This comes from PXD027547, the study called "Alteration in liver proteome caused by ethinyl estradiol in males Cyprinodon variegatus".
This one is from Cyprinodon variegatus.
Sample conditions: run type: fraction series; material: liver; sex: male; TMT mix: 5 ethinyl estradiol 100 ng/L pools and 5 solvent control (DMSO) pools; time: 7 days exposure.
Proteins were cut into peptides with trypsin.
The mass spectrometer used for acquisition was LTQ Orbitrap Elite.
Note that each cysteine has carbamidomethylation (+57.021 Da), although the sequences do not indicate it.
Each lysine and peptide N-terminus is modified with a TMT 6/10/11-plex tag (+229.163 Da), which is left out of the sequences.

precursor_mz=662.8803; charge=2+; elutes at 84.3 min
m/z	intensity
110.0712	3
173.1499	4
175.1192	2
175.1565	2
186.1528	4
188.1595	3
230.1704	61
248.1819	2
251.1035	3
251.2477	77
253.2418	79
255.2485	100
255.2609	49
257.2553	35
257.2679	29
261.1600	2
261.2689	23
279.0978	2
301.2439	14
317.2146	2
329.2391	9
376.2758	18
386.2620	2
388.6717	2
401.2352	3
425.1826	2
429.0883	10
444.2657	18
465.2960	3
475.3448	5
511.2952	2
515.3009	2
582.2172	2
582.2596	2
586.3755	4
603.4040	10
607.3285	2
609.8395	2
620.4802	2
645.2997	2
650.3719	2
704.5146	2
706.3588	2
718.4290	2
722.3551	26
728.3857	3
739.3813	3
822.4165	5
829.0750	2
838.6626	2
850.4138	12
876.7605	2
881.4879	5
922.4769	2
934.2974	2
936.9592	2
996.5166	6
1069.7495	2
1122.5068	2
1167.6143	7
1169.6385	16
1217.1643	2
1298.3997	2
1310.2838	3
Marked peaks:
y1: 376.28
y2: 475.34
y3: 603.40
y4: 718.43
y5: 881.49
y6: 996.52
b1: 329.24
b2: 444.27
b3: 607.33
b4: 722.36
b5: 850.41
y3-NH3: 586.38
a1: 301.24
a5: 822.42
tag ion: 230.17
Hits:
1. VDYDQVK (high)
Modified residues: only the fixed ones | Monoisotopic mass: 1323.7440 Da | Precursor mass error: +1.5 ppm | Matched intensity: 28% | Cleavages seen: 6 of 6 | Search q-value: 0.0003